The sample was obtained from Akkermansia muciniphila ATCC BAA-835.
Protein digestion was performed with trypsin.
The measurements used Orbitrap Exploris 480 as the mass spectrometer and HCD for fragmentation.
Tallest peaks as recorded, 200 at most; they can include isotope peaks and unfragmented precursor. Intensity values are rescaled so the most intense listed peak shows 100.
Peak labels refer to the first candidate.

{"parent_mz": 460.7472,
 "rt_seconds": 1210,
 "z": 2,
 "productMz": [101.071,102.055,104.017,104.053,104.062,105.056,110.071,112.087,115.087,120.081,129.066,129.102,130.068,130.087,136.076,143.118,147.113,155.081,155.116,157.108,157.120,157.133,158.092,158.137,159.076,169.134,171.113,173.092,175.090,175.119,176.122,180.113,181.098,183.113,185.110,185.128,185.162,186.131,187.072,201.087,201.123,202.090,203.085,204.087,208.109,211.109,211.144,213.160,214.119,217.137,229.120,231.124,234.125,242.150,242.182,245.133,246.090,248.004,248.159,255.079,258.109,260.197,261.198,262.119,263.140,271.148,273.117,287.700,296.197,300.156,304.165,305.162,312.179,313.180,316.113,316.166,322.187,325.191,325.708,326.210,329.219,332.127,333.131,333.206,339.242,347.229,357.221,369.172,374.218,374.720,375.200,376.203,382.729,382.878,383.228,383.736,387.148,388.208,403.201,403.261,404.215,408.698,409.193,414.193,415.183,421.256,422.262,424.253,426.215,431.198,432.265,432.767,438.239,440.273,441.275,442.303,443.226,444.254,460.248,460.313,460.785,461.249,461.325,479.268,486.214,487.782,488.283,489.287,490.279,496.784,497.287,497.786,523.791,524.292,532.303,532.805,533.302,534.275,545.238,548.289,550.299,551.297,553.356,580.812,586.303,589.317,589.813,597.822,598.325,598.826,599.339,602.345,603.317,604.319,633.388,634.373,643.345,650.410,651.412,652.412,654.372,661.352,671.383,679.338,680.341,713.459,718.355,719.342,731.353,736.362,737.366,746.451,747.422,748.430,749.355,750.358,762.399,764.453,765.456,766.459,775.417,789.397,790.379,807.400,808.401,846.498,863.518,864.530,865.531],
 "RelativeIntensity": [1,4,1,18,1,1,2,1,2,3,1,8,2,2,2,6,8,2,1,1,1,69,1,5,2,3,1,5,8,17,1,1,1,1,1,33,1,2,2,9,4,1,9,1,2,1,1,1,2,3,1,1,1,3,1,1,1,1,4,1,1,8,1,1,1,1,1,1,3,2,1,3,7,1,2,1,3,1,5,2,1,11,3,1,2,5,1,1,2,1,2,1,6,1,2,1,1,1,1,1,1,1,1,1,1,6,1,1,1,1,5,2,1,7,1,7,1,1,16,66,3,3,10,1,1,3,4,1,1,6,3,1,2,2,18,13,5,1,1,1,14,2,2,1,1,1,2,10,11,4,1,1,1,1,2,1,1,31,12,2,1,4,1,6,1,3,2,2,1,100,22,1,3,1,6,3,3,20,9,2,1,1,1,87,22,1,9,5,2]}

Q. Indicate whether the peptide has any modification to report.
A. Negative.

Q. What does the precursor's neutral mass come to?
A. The value is 919.480 Da, the product of (m/z − 1.00728) and 2.

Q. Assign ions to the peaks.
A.
- 736.362: y6
- 807.400: y7
- 157.133: a2
- 185.128: b2
- 737.366: y6 13C
- 808.401: y7 13C
- 175.119: y1
- 550.299: y4
- 421.256: y3
- 679.338: y5
- 158.137: a2 13C
- 201.123: internal EV-CO
- 102.055: imm. E
- 322.187: y2
- 120.081: imm. F
- 242.150: b3
- 305.162: y2-NH3
- 316.113: internal GEE
- 186.131: b2 13C
- 187.072: internal GE
- 719.342: y6-NH3
- 551.297: y4 13C
- 718.355: y6-H2O
- 159.076: internal GE-CO
- 790.379: y7-NH3
- 229.120: internal EV
- 415.183: internal GEEV
- 680.341: y5 13C
- 176.122: y1 13C
- 101.071: internal AG-CO
- 157.108: y1-H2O
- 112.087: imm. R-NH3
- 129.066: internal AG
- 158.092: y1-NH3
- 387.148: internal AGEE
- 211.109: internal EV-H2O
- 422.262: y3 13C
- 258.109: internal AGE

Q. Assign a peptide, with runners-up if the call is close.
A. IAGEEVFR [near certain]
Looks chimeric with: ALMAEVNPLKHR (3+), giving y2 312.179, b3 316.166, y3 440.273, y4 553.356, y5 650.410, y6 764.453, y7 863.518